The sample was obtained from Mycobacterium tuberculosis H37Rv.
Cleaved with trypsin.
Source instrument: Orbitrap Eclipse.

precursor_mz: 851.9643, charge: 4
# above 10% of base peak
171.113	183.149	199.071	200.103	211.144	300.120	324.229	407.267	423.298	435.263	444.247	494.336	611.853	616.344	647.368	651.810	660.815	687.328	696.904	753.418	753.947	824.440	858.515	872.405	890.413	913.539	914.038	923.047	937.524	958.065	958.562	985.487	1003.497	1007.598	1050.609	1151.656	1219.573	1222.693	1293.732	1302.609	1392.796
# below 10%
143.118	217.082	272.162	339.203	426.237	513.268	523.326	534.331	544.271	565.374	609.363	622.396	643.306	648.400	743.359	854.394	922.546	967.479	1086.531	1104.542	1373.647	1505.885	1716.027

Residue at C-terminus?
Arginine (R).

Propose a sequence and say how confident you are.
#1 LGTTASTEEITDTAVAQPLIVAATLLAHQELAR [0.99]

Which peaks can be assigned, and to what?
a2 at 143.118; b2 at 171.113; internal PL-28 at 183.149; internal TD-18 at 199.071; internal AQ at 200.103; internal PL at 211.144; internal TD at 217.082; b3 at 272.162; internal PLI at 324.229; internal QPL at 339.203; internal PLIV at 423.298; b5-18 at 426.237; b5 at 444.247; internal PLIVA at 494.336; b6-18 at 513.268; internal PLIVAA at 565.374; y11^2 at 611.853; y5 at 616.344; y12^2 at 647.368; y13^2 at 696.904; b8-18 at 743.359; y7 at 824.440; y16^2 at 858.515; b9-18 at 872.405; b9 at 890.413; y17-18^2 at 913.539; y17-17^2 at 914.038; y17^2 at 922.546; y17^2+i at 923.047; y8 at 937.524; y18^2 at 958.065; y18^2+i at 958.562; b10-18 at 985.487; b10 at 1003.497; y19^2 at 1007.598; y9 at 1050.609; b11-18 at 1086.531; b11 at 1104.542; y10 at 1151.656; b12 at 1219.573; y11 at 1222.693; y12 at 1293.732; b13-18 at 1302.609; b14-18 at 1373.647; y13 at 1392.796; y14 at 1505.885; y16 at 1716.027

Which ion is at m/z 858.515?
For m/z 858.515, the assignment is y16^2: the last 16 residues (PLIVAATLLAHQELAR), charge 2+.

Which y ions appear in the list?
y5, y7, y8, y9, y10, y11, y12, y13, y14, y16, y17, y18 and y19.